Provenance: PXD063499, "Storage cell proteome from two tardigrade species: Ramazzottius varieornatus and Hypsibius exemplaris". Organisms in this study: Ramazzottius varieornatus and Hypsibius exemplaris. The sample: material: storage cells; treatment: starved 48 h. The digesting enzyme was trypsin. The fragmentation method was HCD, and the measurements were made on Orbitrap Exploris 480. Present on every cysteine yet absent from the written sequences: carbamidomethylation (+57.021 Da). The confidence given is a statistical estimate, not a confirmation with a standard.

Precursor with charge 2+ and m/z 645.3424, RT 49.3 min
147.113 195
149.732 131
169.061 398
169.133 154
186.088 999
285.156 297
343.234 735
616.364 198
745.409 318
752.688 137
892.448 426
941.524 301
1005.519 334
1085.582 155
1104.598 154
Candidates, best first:
1. GQVLM[Oxidation]ESSVPVK (confidence 0.99)
Modified residues: oxidation on M5; Mass error: +0.4 ppm; Backbone bonds with an ion: 7 of 11; From protein: TEP1-F (RvY_13322, A0A1D1VMF5)
Fragment matches:
m/z 147.113: y1
m/z 343.234: y3
m/z 616.364: y6
m/z 745.409: y7
m/z 892.448: y8
m/z 1104.598: y10
m/z 186.088: b2
m/z 285.156: b3
m/z 941.524: y9-64
m/z 169.061: b2-17